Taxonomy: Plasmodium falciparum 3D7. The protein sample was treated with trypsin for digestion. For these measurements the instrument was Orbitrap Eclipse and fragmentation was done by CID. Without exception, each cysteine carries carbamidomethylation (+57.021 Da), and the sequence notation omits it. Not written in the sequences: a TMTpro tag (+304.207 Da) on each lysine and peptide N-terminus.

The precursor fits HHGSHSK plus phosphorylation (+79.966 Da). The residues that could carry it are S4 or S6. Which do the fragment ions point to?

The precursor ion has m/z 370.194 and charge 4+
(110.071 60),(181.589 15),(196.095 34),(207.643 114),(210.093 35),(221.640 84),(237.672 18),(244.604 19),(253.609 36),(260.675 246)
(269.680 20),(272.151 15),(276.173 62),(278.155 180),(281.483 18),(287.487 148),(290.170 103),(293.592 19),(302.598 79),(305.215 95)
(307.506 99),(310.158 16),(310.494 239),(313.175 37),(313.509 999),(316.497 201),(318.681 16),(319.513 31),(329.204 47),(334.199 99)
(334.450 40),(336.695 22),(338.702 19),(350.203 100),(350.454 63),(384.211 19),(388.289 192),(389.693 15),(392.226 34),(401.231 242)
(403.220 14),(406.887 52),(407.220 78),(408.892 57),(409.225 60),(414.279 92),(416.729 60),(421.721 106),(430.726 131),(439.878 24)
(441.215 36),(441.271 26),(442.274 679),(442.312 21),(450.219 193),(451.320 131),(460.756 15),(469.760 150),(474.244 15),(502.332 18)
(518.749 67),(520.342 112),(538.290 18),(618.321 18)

The site turns out to be S6: HHGSHS[Phospho]K. The site that agrees with b5^3 at 287.487, b5^2 at 430.726 and y2 at 618.321 is S6 and not S4.

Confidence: 98%
What each peak is:
110.07 imm H
221.64 b1^2
260.68 y2-H3PO4^2
287.49 b5^3
290.17 b2^2
305.22 cleaved tag
318.68 b3^2
329.20 y3-H3PO4^2
401.23 y5-H3PO4^2
414.28 a1
421.72 b5-H2O^2
430.73 b5^2
441.22 y5-H2O^2
442.27 b1
450.22 y5^2
451.32 y1
469.76 y6-H3PO4^2
518.75 y6^2
520.34 y2-H3PO4
618.32 y2